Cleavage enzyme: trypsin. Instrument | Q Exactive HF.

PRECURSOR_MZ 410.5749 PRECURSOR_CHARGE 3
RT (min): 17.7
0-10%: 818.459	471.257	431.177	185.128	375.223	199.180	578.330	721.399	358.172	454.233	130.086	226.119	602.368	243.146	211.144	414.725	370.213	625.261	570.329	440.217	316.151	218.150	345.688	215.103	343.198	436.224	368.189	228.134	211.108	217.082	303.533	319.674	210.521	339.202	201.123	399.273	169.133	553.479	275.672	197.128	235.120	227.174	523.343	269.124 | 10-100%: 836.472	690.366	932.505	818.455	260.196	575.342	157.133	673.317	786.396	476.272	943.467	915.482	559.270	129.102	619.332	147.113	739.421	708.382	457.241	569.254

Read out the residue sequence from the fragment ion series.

The neutral mass is 1228.703 Da for the 3+ precursor at m/z 410.5749.

Reading from the C-terminal end, the y series starts at water plus a proton (19.018):
y1 147.113: +128.095 = K
y2 260.196: +113.083 = L/I
y3 375.223: +115.027 = D
y4 476.272: +101.049 = T
y5 575.342: +99.070 = V
y6 690.366: +115.024 = D
y7 818.459: +128.093 = K
y8 932.505: +114.046 = N
The whole peptide (MH+) lies 297.21 above the last y ion, matching an open gap

What the steps support is (297.21 Da)NKDVTDLK; they leave the rest open. Read L as L or I.

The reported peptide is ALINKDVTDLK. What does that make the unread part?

ALI weighs 297.205, for the gap of 297.21.
Whole peptide: calculated 1228.703 Da, measured 1228.703.

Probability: 0.99
Fragment annotation: 129.102 y_1-H2O, 130.086 y_1-NH3, 147.113 y_1, 157.133 a_2, 185.128 b_2, 199.180 LI-CO internal, 201.123 VT internal, 215.103 DV internal, 217.082 TD internal, 227.174 LI internal, 228.134 IN internal, 243.146 NK internal, 260.196 y_2, 316.151 DVT internal, 343.198 KDV internal, 345.688 y_6^2, 358.172 NKD internal, 375.223 y_3, 431.177 DVTD internal, 457.241 NKDV internal, 471.257 INKD internal, 476.272 y_4, 575.342 y_5, 690.366 y_6, 818.459 y_7, 915.482 y_8-NH3, 932.505 y_8